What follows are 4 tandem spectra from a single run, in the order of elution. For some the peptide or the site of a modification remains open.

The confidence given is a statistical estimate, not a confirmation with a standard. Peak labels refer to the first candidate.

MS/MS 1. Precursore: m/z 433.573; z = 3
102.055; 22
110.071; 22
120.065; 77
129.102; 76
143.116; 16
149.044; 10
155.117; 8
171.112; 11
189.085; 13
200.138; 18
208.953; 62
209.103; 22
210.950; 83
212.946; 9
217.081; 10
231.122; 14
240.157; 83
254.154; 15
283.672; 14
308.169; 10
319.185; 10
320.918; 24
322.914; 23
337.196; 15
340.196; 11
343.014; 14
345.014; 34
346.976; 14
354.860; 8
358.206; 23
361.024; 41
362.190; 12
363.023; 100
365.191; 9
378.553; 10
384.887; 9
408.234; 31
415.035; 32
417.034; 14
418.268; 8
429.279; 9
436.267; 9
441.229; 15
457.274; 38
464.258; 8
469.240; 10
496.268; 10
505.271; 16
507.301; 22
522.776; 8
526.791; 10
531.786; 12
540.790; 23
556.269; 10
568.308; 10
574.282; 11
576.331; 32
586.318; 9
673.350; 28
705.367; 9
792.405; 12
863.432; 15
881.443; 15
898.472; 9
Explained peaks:
y(1) 120.07
y(4) 418.27
y(6) 576.33
y(7) 705.37
y(8) 792.41
b(2) 200.14
b(3) 337.20
b(4) 408.23
b(5) 507.30
b(5)++ 254.15
b(7)++ 362.19
b(9) 881.44
b(9)++ 441.23
b(10)++ 505.27
b(11)++ 540.79
y(1)-H2O 102.06
b(3)-H2O 319.19
b(9)-H2O 863.43
b(10)-H2O++ 496.27
b(11)-H2O++ 531.79
internal-HAV 308.17
internal-GTKA 358.21
internal-KHAV 436.27
H immonium 110.07
Shortlist:
1) AKHAVSEGTKAVT (99%)

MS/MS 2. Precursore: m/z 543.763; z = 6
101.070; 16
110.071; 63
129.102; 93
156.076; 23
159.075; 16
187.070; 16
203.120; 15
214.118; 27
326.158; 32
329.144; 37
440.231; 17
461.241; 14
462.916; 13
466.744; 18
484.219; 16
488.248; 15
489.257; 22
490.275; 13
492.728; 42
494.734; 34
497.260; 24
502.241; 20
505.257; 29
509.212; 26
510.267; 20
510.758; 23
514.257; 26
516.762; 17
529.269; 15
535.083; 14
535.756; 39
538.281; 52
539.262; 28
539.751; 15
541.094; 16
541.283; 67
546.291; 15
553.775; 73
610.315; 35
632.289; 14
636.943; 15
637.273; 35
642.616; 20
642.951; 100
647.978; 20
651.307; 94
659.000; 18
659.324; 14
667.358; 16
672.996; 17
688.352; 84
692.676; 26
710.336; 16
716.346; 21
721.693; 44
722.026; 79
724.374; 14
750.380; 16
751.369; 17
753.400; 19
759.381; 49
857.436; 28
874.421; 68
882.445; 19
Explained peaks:
y(3) 440.23
y(4) 497.26
y(6) 753.40
y(7) 882.45
y(8)++ 510.27
y(9)++ 553.78
y(10)++ 610.32
y(12)++ 724.37
y(16)+++ 659.00
y(17)+++ 692.68
y(18)+++ 721.69
y(23)+++ 874.42
b(5) 509.21
b(10)++ 484.22
b(18)+++ 642.62
Q immonium 101.07
H immonium 110.07
y(18)+++ M+1 722.03
Shortlist:
1) HGENAKGESGQSTNREQDLLSHEQKGRHQ (99%)

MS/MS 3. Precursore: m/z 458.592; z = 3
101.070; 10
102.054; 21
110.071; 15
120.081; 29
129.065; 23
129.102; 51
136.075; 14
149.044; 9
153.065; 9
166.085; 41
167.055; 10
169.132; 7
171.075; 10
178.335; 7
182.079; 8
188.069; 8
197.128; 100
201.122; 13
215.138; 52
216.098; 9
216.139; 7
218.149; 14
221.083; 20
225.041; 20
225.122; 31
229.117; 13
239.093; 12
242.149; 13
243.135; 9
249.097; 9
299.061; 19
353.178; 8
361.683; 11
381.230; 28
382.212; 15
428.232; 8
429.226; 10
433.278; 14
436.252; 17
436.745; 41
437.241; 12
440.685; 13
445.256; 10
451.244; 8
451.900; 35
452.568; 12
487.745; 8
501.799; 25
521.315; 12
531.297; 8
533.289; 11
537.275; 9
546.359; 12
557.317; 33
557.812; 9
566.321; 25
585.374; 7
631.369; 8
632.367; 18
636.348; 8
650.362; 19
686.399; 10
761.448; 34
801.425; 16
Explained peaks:
y(2) 218.15
y(4) 433.28
y(5) 546.36
y(7) 761.45
y(7)++ 381.23
y(8)++ 445.26
y(9)++ 501.80
y(10)++ 566.32
b(2) 243.14
y(2)-NH3 201.12
y(8)-H2O++ 436.25
y(8)-NH3++ 436.75
y(10)-H2O++ 557.32
y(10)-NH3++ 557.81
b(2)-H2O 225.12
a(1) 102.05
a(2) 215.14
Q immonium 101.07
Shortlist:
1) EIELQSQLSKKA (99%)

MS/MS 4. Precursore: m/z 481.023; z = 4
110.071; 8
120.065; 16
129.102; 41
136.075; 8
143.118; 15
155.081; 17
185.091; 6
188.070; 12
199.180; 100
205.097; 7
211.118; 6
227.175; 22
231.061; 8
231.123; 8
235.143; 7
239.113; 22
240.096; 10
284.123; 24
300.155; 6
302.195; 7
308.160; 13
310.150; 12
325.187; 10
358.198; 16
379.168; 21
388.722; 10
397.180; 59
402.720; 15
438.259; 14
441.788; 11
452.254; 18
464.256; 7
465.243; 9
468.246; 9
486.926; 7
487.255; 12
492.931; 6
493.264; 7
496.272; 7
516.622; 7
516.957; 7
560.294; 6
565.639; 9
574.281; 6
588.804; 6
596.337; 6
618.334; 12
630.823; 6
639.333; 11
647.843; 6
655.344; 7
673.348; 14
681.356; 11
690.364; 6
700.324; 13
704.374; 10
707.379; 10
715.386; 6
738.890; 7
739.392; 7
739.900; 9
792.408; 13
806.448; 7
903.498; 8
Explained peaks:
y(1) 120.07
y(8) 792.41
y(17)+++ 565.64
b(2) 227.18
a(2) 199.18
internal-PGE 284.12
internal-GEL 300.16
internal-PGELA 468.25
internal-PGELAK 596.34
H immonium 110.07
Shortlist:
1) LLPGELAKHAVSEGTKAVT (60%)

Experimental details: Derived from Homo sapiens. Experimental condition: material: sperm; extract: acid-extracted protamines, gel bands of protamine 1 and 2. Digestion enzyme: chymotrypsin. The instrument used was Orbitrap Fusion Lumos.